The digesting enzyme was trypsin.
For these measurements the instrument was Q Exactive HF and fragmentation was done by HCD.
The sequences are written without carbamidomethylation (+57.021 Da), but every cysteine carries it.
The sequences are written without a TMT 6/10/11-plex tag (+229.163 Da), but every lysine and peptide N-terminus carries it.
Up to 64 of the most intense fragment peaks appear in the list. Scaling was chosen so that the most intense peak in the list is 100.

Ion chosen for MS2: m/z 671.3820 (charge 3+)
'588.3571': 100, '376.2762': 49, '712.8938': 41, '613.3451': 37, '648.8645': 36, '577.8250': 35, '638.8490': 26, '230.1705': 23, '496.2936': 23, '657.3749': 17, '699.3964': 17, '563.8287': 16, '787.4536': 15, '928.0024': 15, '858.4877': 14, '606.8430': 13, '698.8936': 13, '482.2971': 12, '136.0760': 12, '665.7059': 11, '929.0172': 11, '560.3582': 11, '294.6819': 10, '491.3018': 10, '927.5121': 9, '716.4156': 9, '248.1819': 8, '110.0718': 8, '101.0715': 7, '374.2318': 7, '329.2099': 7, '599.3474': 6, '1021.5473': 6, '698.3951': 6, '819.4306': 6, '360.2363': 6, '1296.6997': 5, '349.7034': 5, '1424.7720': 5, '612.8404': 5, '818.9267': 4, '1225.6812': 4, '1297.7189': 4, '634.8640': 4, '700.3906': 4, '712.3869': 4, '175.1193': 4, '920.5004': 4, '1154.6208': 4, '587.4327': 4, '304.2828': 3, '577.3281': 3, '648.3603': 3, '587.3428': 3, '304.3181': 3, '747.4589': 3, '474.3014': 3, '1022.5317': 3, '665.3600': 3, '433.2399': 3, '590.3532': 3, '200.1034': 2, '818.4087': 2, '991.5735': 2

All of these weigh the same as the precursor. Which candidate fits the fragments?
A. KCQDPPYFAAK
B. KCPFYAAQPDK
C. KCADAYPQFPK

KCPFYAAQPDK, listed as B.

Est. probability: 0.99
Ions assigned: 101.0715 immonium Q, 136.0760 immonium Y, 200.1034 AQ internal, 230.1705 whole tag, 294.6819 y3^2, 349.7034 y4-H2O^2, 374.2318 b2^2, 376.2762 y1, 491.3018 y2, 496.2936 b4^2, 577.8250 b5^2, 587.4327 b1, 588.3571 y3, 613.3451 b6^2, 648.8645 b7^2, 665.7059 precursor-NH3^3, 698.3951 y4-H2O, 699.3964 y4-NH3, 712.8938 b8^2, 716.4156 y4, 747.4589 b2, 787.4536 y5, 818.9267 b10^2, 819.4306 b10^2 M+1, 858.4877 y6, 991.5735 b4, 1021.5473 y7, 1225.6812 b6, 1296.6997 b7, 1424.7720 b8